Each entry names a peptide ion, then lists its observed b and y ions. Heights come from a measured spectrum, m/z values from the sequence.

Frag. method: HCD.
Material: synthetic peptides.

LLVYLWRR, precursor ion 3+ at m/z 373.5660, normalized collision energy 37
175.119 100 <y1>; 227.175 27 <b2>; 259.153 4 <y3 2+>; 315.695 13 <y4 2+>; 331.220 3 <y2>; 397.227 32 <y5 2+>; 446.761 31 <y6 2+>; 503.303 12 <y7 2+>; 517.299 11 <y3>; 630.383 12 <y4>
793.447 11 <y5>

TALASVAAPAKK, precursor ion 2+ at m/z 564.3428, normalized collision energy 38
147.113 18 <y1>; 173.092 82 <b2>; 275.208 23 <y2>; 286.176 42 <b3>; 346.245 5 <y3>; 357.213 7 <b4>; 443.298 100 <y4>; 514.335 19 <y5>; 585.372 52 <y6>; 684.440 24 <y7>
771.472 43 <y8>; 842.509 39 <y9>; 955.594 14 <y10>

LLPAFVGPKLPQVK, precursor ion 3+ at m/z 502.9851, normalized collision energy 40
147.113 50 <y1>; 227.175 32 <b2>; 236.150 2 <y4 2+>; 246.181 28 <y2>; 374.240 5 <y3>; 405.266 7 <y7 2+>; 433.777 20 <y8 2+>; 471.293 100 <y4>; 483.311 14 <y9 2+>; 556.845 19 <y10 2+>
584.377 18 <y5>; 592.364 29 <y11 2+>; 640.890 16 <y12 2+>; 641.402 13 <b6>; 698.424 3 <b7>; 712.472 4 <y6>; 809.524 18 <y7>; 866.546 35 <y8>; 965.614 12 <y9>; 1112.683 6 <y10>
1183.720 3 <y11>

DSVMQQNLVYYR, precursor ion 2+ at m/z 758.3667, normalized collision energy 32
175.119 32 <y1>; 203.066 24 <b2>; 302.135 58 <b3>; 338.182 40 <y2>; 433.175 12 <b4>; 501.246 100 <y3>; 542.283 3 <y8 2+>; 561.234 4 <b5>; 600.314 56 <y4>; 607.803 3 <y9 2+>
689.292 4 <b6>; 713.398 25 <y5>; 803.335 2 <b7>; 827.441 63 <y6>; 916.419 5 <b8>; 955.500 95 <y7>; 1015.488 1 <b9>; 1083.558 90 <y8>; 1214.599 69 <y9>; 1313.667 3 <y10>

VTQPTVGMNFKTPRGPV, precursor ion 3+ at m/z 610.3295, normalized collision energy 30
118.086 1 <y1>; 201.123 8 <b2>; 215.139 2 <y2>; 272.160 4 <y3>; 525.314 9 <y5>; 573.808 1 <y10 2+>; 602.313 23 <b11 2+>; 602.319 23 <y11 2+>; 626.362 7 <y6>; 651.853 10 <y12 2+>
701.363 2 <b13 2+>; 702.377 12 <y13 2+>; 750.903 100 <y14 2+>; 754.457 3 <y7>; 814.932 3 <y15 2+>; 865.456 2 <y16 2+>; 1203.619 4 <b11>; 1203.630 4 <y11>

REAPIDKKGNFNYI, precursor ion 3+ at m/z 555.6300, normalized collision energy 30
132.102 23 <y1>; 227.624 10 <b4 2+>; 286.151 3 <b2>; 295.165 30 <y2>; 341.680 3 <b6 2+>; 357.188 44 <b3>; 454.241 9 <b4>; 492.269 4 <y8 2+>; 556.277 19 <y4>; 567.325 16 <b5>
628.841 25 <b11 2+>; 654.851 4 <y11 2+>; 682.352 29 <b6>; 685.862 100 <b12 2+>; 767.394 42 <b13 2+>; 810.447 6 <b7>

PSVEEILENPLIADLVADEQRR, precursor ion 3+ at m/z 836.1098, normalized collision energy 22
175.119 2 <y1>; 185.092 26 <b2>; 230.143 3 <y3 2+>; 284.160 30 <b3>; 294.664 20 <y4 2+>; 413.203 54 <b4>; 493.773 11 <y8 2+>; 542.246 60 <b5>; 586.805 3 <y10 2+>; 588.321 1 <y4>
643.347 1 <y11 2+>; 655.330 58 <b6>; 748.415 34 <y13 2+>; 768.414 40 <b7>; 805.436 71 <y14 2+>; 869.958 100 <y15 2+>; 897.456 15 <b8>; 926.500 89 <y16 2+>; 983.042 38 <y17 2+>; 1011.499 4 <b9>
1047.563 36 <y18 2+>; 1112.084 33 <y19 2+>; 1161.619 15 <y20 2+>; 1205.135 8 <y21 2+>

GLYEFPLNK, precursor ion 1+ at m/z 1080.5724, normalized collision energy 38
147.113 10 <y1>; 171.113 11 <b2>; 261.156 100 <y2>; 334.176 45 <b3>; 374.240 24 <y3>; 463.219 11 <b4>; 471.293 73 <y4>; 618.361 9 <y5>

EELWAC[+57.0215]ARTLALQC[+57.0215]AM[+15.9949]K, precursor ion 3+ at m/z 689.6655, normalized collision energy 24
147.113 3 <y1>; 259.092 24 <b2>; 294.148 1 <y2>; 327.141 1 <y5 2+>; 365.185 1 <y3>; 372.177 10 <b3>; 383.683 3 <y6 2+>; 419.202 1 <y7 2+>; 525.216 5 <y4>; 558.256 3 <b4>
559.258 2 <b9 2+>; 604.318 7 <y10 2+>; 615.800 1 <b10 2+>; 629.293 2 <b5>; 639.836 13 <y11 2+>; 651.319 2 <b11 2+>; 653.275 8 <y5>; 719.852 38 <y12 2+>; 755.370 100 <y13 2+>; 766.359 8 <y6>
837.396 14 <y7>; 848.410 59 <y14 2+>; 904.952 27 <y15 2+>; 950.480 1 <y8>; 969.473 2 <y16 2+>; 1051.527 2 <y9>